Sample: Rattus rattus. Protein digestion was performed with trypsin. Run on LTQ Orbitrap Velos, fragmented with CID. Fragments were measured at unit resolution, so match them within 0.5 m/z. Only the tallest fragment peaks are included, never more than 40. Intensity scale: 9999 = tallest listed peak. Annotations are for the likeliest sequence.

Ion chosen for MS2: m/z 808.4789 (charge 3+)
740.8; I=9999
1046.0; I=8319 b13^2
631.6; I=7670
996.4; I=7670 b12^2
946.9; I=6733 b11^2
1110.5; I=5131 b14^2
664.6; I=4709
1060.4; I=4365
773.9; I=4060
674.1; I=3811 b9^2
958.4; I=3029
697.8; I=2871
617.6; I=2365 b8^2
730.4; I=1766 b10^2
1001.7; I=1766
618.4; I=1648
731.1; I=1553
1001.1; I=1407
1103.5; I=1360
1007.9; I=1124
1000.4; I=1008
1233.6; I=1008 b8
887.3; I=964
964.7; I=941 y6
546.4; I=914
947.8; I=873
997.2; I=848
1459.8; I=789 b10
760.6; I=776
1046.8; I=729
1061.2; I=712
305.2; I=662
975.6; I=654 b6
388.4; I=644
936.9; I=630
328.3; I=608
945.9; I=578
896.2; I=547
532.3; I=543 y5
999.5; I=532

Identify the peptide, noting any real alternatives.
[+304.2054]-ELAPLFEELIK[+304.2054]VVEVS
ID confidence: confident, 99%

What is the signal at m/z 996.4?
At m/z 996.4 the ion is b12^2, which denotes the first 12 residues (ELAPLFEELIKV), charge 2+.

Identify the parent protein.
Ragulator complex protein LAMTOR3 (Lamtor3, Q5U204, Rattus norvegicus), residues 109 to 124.

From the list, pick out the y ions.
y5 and y6.